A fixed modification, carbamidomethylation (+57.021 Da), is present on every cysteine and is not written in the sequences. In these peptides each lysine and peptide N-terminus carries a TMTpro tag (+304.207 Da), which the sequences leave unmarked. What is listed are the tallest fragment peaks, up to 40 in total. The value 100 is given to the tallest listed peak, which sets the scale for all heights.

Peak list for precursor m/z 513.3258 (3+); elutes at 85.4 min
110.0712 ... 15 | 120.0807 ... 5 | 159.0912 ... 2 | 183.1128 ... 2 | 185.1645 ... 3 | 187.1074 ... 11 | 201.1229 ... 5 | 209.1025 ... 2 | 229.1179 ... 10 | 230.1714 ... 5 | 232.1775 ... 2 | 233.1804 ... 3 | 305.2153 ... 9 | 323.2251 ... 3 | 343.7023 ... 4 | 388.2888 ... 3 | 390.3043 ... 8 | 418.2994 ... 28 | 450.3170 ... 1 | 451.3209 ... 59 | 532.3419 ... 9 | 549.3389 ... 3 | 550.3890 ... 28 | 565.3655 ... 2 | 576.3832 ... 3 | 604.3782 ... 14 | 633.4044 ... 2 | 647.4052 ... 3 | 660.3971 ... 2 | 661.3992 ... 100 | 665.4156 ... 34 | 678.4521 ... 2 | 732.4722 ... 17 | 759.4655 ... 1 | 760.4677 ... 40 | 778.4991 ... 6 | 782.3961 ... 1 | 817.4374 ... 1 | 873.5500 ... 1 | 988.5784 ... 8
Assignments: y1 +K at 451.3209 | y2 +V at 550.3890 | y3 +D at 665.4156 | y4 +I at 778.4991 | b1 +L at 418.2994 | b2 +W at 604.3782 | b3 +G at 661.3992 | b4 +V at 760.4677 | b5 +I at 873.5500 | b6 +D at 988.5784 | y3-H2O at 647.4052 | a1 at 390.3043 | a2 at 576.3832 | a3 at 633.4044 | a4 at 732.4722 | int(ID-CO) at 201.1229 | int(ID) at 229.1179 | immonium W at 159.0912 | intact tag at 305.2153
Best candidate: LWGVIDVK - 0.99
Elemental formula: C61[13C]14H122N12[15N]4O17 | Calculated monoisotopic mass: 1536.9525 Da | Precursor mass error: +2.0 ppm | Explained intensity: 82% | Bonds covered: 7 of 7 | Source protein: Cysteine and histidine-rich domain-containing protein 1 (CHORDC1, Q9UHD1) | Organism: Homo sapiens | Observed mass: 1536.956 Da | Residues whose order the peaks leave open: none

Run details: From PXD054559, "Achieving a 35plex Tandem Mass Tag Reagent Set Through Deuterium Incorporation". The biological material was derived from Homo sapiens. Sample details: material: cells. The protein sample was treated with trypsin for digestion. Method used for fragmentation: HCD.